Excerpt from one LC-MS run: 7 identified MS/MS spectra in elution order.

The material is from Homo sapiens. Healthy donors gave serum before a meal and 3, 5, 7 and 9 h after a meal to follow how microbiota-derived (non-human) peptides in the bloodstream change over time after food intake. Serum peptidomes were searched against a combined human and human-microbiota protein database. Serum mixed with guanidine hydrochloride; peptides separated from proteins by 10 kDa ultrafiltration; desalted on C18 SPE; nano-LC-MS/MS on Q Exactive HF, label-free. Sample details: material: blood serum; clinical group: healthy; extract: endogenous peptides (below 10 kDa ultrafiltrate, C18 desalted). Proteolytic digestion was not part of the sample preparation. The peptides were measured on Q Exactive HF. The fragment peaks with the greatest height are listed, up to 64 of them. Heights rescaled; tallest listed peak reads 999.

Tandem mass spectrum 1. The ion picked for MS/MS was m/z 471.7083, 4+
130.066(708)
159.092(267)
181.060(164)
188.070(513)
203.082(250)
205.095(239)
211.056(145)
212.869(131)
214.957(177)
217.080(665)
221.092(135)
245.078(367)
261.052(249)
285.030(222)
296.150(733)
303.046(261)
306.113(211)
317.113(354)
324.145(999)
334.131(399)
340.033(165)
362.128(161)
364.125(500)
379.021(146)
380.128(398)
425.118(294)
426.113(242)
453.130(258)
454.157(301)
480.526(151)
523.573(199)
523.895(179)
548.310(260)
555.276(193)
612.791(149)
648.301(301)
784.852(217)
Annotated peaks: y5 = 548.310; y10 2+ = 555.276; y11 2+ = 612.791; y12 2+ = 648.301; y15 2+ = 784.852; y15 3+ = 523.573; b2 = 245.078; a2 = 217.080
Candidate sequences:
1) DEAGSEADHEGTHSTKRG	90%

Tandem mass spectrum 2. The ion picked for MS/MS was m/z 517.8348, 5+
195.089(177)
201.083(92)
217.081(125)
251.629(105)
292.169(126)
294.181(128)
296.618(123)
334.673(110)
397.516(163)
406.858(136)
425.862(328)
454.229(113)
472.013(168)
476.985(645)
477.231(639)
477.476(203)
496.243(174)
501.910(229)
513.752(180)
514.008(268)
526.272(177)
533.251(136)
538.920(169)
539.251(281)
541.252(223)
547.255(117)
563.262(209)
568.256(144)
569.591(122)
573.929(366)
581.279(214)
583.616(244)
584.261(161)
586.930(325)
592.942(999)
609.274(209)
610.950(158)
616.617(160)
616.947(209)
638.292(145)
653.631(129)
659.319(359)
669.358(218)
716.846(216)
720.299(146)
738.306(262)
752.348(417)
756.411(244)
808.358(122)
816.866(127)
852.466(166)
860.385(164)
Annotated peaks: y7 = 756.411; y10 2+ = 526.272; y12 2+ = 659.319; y13 2+ = 716.846; y14 2+ = 752.348; y14 3+ = 501.910; y15 2+ = 816.866; y16 2+ = 860.385; y16 3+ = 573.929; y17 3+ = 592.942; y18 3+ = 616.617; b2 = 292.169; b5 = 609.274; b6 = 738.306; y15-NH3 2+ = 808.358; b6-H2O = 720.299; y18 3+ isotope = 616.947
Candidate sequences:
1) YKMADEAGSEADHEGTHSTKRGHA	90%

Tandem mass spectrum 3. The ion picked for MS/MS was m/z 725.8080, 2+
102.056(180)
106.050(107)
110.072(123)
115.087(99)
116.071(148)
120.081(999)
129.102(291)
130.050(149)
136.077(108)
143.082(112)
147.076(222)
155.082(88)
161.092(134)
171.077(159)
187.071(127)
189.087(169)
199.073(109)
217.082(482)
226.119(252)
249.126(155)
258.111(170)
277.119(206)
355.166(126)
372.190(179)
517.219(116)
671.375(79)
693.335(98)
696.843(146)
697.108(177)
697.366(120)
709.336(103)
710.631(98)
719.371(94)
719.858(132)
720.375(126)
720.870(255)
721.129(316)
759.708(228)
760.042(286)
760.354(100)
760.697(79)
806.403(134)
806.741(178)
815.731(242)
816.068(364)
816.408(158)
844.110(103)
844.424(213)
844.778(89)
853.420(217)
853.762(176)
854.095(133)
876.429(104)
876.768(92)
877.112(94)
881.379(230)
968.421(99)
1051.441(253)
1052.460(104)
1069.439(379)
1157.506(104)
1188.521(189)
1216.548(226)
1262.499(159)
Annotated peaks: y1 = 106.050; b2 = 189.087; b6 = 709.336; b6 2+ = 355.166; b8 = 881.379; b9 = 968.421; b10 = 1069.439; y2-H2O = 217.082; y10-H2O = 1157.506; b2-H2O = 171.077; b3-H2O = 258.111; b10-H2O = 1051.441; a2 = 161.092; imm E = 102.056; imm F = 120.081; imm Y = 136.077
Candidate sequences:
1) STSYNRGDSTFES	99%

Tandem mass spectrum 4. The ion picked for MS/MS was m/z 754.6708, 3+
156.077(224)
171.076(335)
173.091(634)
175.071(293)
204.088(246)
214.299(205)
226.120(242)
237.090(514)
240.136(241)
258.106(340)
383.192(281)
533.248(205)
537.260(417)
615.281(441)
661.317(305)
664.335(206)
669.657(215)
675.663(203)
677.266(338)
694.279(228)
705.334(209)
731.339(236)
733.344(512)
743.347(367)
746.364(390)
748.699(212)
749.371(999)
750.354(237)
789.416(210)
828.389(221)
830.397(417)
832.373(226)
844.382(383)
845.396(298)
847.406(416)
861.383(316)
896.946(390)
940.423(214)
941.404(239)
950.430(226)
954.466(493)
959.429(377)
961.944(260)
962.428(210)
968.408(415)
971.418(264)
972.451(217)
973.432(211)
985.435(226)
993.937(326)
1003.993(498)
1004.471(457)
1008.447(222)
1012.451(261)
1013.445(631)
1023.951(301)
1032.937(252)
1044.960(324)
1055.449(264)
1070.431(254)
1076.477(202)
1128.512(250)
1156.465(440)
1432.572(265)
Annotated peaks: y2 = 237.090; y5 = 615.281; y7 = 830.397; y16 2+ = 950.430; y17 2+ = 993.937; b2 = 175.071; b9 = 968.408; b10 = 1055.449; b11 = 1156.465; b13 = 1432.572; b18 2+ = 1013.445; y2-CH4SO = 173.091; y17-CH4SO 2+ = 961.944; y17-NH3 2+ = 985.435; b3-H2O = 258.106; b17-H2O 2+ = 940.423; b18-H2O 2+ = 1004.471
Candidate sequences:
1) SSTSYNRGDSTFESKSYKM(ox)A	90%

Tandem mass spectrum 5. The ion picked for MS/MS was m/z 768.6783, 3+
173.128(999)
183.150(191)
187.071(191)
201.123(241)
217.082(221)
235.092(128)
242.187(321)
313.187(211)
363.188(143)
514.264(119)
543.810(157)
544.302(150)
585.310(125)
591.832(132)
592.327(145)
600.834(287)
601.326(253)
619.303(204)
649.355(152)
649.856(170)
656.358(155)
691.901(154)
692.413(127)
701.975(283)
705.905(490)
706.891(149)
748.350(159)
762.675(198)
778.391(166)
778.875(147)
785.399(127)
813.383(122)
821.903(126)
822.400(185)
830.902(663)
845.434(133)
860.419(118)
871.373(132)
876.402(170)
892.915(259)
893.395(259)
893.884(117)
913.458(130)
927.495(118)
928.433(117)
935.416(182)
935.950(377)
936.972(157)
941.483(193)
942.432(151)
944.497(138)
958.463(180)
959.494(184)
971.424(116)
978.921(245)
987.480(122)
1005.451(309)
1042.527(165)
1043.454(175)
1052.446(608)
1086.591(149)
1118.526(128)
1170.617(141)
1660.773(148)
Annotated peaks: y2 = 235.092; y3 = 363.188; y7 = 860.419; y9 = 1118.526; y16 2+ = 978.921; y17 2+ = 1052.446; y17 3+ = 701.975; b2 = 201.123; b8 = 928.433; b16 2+ = 971.424; y2-H2O = 217.082; y17-H2O 2+ = 1043.454; a2 = 173.128; prec-H2O 3+ = 762.675
Candidate sequences:
1) SIFGDHRDEEEETHMKKSE	90%

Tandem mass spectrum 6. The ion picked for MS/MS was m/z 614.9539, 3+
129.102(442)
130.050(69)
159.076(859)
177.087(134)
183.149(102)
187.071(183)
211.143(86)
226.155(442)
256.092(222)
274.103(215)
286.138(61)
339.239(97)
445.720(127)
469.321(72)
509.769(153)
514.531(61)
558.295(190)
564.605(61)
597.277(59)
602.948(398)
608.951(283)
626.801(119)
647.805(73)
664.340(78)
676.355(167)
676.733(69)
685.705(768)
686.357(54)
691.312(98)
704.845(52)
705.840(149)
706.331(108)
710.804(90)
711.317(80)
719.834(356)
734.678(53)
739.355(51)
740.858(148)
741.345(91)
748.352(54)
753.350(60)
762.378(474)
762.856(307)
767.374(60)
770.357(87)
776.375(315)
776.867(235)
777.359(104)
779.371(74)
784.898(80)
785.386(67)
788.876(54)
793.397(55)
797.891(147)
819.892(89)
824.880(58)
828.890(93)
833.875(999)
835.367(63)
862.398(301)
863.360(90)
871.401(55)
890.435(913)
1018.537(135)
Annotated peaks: y2 = 177.087; y14 2+ = 779.371; y15 2+ = 828.890; b2 = 187.071; b3 = 286.138; b11 2+ = 647.805; b13 2+ = 719.834; b14 2+ = 776.375; b15 2+ = 833.875; b16 2+ = 862.398; y3-H2O = 274.103; y13-H2O 2+ = 705.840; y13-NH3 2+ = 706.331; y14-H2O 2+ = 770.357; y15-H2O 2+ = 819.892; b13-NH3 2+ = 711.317; b14-H2O 2+ = 767.374; b15-H2O 2+ = 824.880; a2 = 159.076; prec-H2O 3+ = 608.951
Candidate sequences:
1) DAVESRYSRTEGSLDGT	90%

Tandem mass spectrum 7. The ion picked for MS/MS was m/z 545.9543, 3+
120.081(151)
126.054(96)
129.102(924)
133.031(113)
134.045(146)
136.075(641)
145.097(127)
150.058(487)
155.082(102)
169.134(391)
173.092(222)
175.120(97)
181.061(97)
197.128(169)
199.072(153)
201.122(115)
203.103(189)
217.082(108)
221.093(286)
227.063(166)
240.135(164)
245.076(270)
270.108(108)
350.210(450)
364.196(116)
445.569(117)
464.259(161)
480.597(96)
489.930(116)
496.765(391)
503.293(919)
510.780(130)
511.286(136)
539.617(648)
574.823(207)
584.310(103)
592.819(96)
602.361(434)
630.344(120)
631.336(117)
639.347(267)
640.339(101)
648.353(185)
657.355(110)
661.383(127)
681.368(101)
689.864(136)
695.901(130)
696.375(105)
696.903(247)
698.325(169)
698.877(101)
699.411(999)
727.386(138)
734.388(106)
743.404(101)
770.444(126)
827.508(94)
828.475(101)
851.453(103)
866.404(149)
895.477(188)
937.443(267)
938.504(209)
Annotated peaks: y1 = 175.120; y4 = 503.293; y5 = 602.361; y6 = 699.411; y6 2+ = 350.210; y7 = 770.444; b2 = 221.093; b6 = 698.325; b8 = 866.404; b9 = 937.443; PAA internal = 240.135; imm Y = 136.075
Candidate sequences:
1) YGGYKEPAAPVSIQR	99%